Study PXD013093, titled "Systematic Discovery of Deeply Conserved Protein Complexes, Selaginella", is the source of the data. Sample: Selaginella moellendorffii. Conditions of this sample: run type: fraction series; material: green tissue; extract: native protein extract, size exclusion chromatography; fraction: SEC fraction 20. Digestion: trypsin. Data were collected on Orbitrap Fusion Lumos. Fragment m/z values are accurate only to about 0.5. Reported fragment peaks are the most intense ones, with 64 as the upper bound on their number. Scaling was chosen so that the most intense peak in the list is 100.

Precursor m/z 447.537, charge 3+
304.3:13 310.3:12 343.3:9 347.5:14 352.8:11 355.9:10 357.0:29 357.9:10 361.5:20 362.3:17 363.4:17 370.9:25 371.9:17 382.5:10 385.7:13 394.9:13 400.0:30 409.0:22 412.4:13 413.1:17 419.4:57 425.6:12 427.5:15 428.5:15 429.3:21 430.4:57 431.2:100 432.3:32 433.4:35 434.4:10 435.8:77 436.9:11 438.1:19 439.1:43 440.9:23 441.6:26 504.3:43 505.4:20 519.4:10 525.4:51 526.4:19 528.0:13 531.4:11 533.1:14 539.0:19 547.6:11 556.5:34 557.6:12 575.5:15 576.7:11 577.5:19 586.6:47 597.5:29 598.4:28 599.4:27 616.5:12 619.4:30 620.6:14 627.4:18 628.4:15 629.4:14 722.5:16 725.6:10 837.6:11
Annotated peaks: 304.3 y2 +ER; 433.4 y3 +E; 504.3 y4 +A; 619.4 y5 +D; 310.3 y5 2+; 556.5 y9 2+; 722.5 b6; 419.4 b7 2+ +D; 519.4 b9 2+ +AE; 434.4 y3 isotope; 505.4 y4 isotope
ID: TKTEDFDAEER - 0.99
Modified residues: none
Chemical formula: C55H85N15O24
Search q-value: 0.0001
Observed mass: 1339.589 Da
Stretches of unproven order: T1-K2, T3-F6, E10-R11